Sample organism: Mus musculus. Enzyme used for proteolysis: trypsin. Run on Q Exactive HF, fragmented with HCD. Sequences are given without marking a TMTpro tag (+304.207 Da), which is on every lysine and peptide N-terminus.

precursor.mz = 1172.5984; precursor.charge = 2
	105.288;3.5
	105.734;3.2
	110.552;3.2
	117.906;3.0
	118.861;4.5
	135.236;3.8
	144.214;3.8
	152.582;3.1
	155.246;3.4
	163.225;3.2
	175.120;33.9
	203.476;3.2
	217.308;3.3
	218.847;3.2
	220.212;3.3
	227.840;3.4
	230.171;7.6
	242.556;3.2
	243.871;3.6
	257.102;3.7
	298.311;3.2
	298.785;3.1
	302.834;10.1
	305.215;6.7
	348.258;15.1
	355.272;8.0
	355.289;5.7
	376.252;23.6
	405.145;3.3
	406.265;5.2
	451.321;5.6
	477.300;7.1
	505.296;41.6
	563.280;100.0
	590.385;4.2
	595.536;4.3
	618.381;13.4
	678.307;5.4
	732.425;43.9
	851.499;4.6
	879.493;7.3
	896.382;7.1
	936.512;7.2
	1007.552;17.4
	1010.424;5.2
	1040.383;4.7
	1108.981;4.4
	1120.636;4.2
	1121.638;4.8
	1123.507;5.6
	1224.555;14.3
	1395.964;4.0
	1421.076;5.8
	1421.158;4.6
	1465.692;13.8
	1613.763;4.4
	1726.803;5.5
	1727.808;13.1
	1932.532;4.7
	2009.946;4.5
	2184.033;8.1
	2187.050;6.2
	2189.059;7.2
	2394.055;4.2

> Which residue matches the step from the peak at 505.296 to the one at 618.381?
For a gap of 113.085, the match is leucine or isoleucine (L/I), with residue mass 113.084.

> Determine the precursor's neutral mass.
By the relation M = (m/z − 1.00728) × 2, M is 2343.182 Da.

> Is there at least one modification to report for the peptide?
Negative.

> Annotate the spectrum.
y1 at 175.12, intact tag at 305.22, a1 at 348.26, b1 at 376.25, internal SMDA at 405.15, a2 at 477.30, b2 at 505.30, y5 at 563.28, a3 at 590.39, b3 at 618.38, y6 at 678.31, b4 at 732.43, a5 at 851.50, b5 at 879.49, y8 at 896.38, b6 at 936.51, b7 at 1007.55, y9 at 1010.42, b8 at 1120.64, b8 M+1 at 1121.64, y10 at 1123.51, y11 at 1224.56, y14 at 1465.69, y16 at 1726.80

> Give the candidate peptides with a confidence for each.
1. AELNFGAITLNSMDATSER, probability 0.99

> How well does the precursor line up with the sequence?
Compared with the calculated m/z (1172.5923), the error amounts to +5.2 ppm.

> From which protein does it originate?
Argininosuccinate lyase (Asl, Q91YI0), residues 218 to 236.